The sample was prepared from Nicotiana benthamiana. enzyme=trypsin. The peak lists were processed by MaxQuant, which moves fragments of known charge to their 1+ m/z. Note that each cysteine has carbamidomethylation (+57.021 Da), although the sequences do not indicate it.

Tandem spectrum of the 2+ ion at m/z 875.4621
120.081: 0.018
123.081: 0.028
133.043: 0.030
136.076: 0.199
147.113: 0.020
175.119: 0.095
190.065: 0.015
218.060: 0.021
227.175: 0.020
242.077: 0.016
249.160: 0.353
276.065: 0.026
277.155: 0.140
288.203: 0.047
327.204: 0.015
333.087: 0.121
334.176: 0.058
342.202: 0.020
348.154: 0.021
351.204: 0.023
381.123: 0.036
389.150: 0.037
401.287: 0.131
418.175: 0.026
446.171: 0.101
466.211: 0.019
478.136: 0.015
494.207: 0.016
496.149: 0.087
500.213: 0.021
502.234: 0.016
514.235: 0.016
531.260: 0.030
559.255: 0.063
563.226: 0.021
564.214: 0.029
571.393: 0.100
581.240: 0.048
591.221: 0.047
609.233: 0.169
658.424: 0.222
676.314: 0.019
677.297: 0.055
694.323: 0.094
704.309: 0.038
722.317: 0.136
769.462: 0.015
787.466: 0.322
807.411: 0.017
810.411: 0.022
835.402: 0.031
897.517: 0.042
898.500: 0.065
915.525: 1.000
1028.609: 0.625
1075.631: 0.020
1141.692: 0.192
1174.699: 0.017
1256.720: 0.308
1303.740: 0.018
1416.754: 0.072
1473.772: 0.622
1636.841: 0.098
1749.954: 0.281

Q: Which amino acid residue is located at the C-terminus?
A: Arginine, i.e. R.

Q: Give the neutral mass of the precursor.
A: 1748.910 Da, obtained as 2 × (m/z − 1.00728).

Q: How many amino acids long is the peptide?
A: 15 residues in total.

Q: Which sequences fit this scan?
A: IYGCDLIQESGILLR
Conf.: 99%

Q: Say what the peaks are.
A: 133.04 is imm C(cam); 136.08 is imm Y; 175.12 is y1; 190.07 is GC-CO internal; 218.06 is GC internal; 227.18 is LI internal; 249.16 is a2; 276.07 is CD internal; 277.16 is b2; 288.20 is y2; 333.09 is GCD internal; 334.18 is b3; 342.20 is DLI internal; 381.12 is YGC internal; 389.15 is CDL internal; 401.29 is y3; 446.17 is GCDL internal; 466.21 is a4; 494.21 is b4; 496.15 is YGCD internal; 502.23 is CDLI internal; 571.39 is y5; 581.24 is a5; 591.22 is b5-H2O; 609.23 is b5; 658.42 is y6; 694.32 is a6; 704.31 is b6-H2O; 722.32 is b6; 769.46 is y7-H2O; 787.47 is y7; 807.41 is a7; 810.41 is y14-NH3++; 835.40 is b7; 897.52 is y8-H2O; 898.50 is y8-NH3; 915.53 is y8; 1028.61 is y9; 1141.69 is y10; 1256.72 is y11; 1416.75 is y12; 1473.77 is y13; 1636.84 is y14

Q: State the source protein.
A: Cyclin-L1-1 (LOC104235165, A0A1U7XJN7, Nicotiana sylvestris), residues 36 to 50; number of other genes with the same peptide: 2.

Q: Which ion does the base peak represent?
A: The peak at m/z 915.525 comes from y8, that is, the last 8 residues (QESGILLR), charge 1+.

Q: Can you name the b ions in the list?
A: b2, b3, b4, b5, b6 and b7.

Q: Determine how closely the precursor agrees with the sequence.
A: That is an error of -2.0 ppm, since the calculated m/z is 875.4638.